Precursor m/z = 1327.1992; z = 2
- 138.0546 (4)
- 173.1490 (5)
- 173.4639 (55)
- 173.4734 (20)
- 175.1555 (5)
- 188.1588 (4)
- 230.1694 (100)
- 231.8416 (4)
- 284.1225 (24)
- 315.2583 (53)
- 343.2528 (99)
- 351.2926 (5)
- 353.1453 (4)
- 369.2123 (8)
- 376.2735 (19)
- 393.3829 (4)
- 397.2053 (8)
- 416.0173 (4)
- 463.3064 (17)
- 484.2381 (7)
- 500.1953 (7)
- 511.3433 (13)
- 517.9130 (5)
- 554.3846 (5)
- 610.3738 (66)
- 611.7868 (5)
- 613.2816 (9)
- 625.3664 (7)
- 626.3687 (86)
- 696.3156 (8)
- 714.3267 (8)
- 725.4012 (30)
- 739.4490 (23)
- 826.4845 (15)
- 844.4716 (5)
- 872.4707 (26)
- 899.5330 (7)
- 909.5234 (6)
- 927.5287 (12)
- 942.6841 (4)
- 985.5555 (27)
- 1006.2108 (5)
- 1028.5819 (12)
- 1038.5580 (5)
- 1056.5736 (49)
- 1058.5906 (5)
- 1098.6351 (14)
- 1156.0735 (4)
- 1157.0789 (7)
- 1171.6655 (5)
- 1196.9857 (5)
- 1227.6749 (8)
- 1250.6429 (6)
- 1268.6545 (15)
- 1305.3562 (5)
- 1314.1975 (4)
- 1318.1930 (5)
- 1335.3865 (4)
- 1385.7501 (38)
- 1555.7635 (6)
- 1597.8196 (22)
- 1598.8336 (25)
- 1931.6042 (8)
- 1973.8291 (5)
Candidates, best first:
* [TMT6plex]-LPADISTEPN[Deamidated]GTEILFDFSK[TMT6plex], 0.99
Precursor mass error: -3.8 ppm
From protein: Glucose-6-phosphate isomerase (CTHT_0035120, G0S6P5)
Taxon: Chaetomium thermophilum
Precursor neutral mass: 2652.384 Da
Order taken from the database: P2-A3, P9-N10, G11-T12
Identified fragments: 230.1694: cleaved tag, 284.1225: int(PAD), 315.2583: a1+, 343.2528: b1+, 376.2735: y1+, 397.2053: int(PADI), 463.3064: y2+, 484.2381: int(PADIS), 500.1953: int(PN[Deamidated]GTE), 511.3433: b3+, 610.3738: y3+, 613.2816: int(PN[Deamidated]GTEI), 626.3687: b4+, 725.4012: y4+, 739.4490: b5+, 826.4845: b6+, 872.4707: y5+, 899.5330: a7+, 909.5234: b7-H2O+, 927.5287: b7+, 985.5555: y6+, 1028.5819: a8+, 1038.5580: b8-H2O+, 1056.5736: b8+, 1098.6351: y7+, 1156.0735: y19++, 1227.6749: y8+, 1250.6429: b10-H2O+, 1268.6545: b10+, 1318.1930: parent-H2O++, 1385.7501: y10+, 1555.7635: b13+, 1597.8196: y12+, 1598.8336: y12+ iso1

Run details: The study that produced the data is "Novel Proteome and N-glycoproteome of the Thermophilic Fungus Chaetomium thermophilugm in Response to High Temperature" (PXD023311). This sample is of Thermochaetoides thermophila origin. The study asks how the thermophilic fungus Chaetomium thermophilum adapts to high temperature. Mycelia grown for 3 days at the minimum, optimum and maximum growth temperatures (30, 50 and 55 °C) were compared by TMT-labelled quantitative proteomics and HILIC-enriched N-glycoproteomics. The sample: strain: CGMCC 3.17990; material: mycelium; medium: CCM medium; time: 3 days growth; temperature: 30, 50 and 55 °C mixed in one TMT set; fraction: 14. Proteins were cut into peptides with trypsin. The spectra come from Q Exactive Plus, and fragmentation was by HCD.